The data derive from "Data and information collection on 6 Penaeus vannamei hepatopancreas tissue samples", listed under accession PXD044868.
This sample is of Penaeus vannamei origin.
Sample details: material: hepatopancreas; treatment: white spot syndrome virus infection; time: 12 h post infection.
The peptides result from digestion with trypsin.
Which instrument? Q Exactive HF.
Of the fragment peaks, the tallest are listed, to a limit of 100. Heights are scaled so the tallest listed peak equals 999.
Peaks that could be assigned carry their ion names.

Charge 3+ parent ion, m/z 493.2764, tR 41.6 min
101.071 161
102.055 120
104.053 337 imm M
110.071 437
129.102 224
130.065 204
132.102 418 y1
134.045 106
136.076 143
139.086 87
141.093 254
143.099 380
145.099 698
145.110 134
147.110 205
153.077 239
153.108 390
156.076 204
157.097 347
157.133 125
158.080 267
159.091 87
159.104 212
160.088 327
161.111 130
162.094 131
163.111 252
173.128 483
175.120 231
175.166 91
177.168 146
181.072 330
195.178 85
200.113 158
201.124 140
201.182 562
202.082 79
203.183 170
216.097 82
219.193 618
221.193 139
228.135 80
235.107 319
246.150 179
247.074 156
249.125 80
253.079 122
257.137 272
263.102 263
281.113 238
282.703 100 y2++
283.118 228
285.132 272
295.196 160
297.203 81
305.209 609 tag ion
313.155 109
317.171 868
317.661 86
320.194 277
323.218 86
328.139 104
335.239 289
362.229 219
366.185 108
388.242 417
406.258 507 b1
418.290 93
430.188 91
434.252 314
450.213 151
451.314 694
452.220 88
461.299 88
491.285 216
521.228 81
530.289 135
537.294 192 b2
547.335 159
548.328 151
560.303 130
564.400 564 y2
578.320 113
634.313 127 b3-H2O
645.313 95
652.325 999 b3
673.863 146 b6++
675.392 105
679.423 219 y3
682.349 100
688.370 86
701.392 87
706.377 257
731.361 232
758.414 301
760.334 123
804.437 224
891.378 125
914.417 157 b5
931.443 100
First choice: (+304.21)-TMDFDK(+304.21)L
Probability: 0.98
Matched intensity: 19%; Bond coverage: 6 of 6; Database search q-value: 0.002; Observed mass: 1476.807 Da; Residues the ladder does not order: none